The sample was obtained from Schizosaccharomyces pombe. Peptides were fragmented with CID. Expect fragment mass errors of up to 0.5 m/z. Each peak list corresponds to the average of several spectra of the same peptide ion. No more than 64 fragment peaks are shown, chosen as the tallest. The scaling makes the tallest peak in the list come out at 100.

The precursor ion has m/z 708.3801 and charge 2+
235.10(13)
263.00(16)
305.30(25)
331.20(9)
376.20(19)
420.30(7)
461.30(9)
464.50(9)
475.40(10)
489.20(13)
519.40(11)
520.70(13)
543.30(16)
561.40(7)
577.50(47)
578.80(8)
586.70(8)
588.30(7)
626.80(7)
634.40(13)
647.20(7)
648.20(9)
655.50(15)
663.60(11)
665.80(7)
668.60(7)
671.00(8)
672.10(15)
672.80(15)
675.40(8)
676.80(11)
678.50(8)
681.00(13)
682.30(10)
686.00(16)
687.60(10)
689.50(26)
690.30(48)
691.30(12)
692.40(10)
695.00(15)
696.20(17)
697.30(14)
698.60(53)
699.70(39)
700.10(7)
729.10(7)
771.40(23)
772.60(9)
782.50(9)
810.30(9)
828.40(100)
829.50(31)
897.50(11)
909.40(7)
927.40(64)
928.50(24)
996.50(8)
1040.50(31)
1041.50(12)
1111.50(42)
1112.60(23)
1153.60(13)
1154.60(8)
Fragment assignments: 420.30: y4; 634.40: y6; 771.40: y7; 828.40: y8; 927.40: y9; 1040.50: y10; 520.70: y10++; 1153.60: y11; 577.50: y11++; 626.80: y12++; 263.00: b2; 376.20: b3; 489.20: b4; 588.30: b5; 782.50: b7; 897.50: b8; 996.50: b9; 1111.50: b10; 810.30: y8-H2O; 909.40: y9-H2O; 235.10: a2; 461.30: a4; 772.60: y7 13C; 829.50: y8 13C; 928.50: y9 13C; 1041.50: y10 13C; 1112.60: b10 13C; 1154.60: y11 13C
Best hit: YVIIVGHDVDTGK
Confidence: confident
Modifications: none
Monoisotopic mass: 1414.7456 Da
Share of listed intensity explained: 53%
Bond coverage: 10 of 12
Order not fixed by the main ion series: T11-K13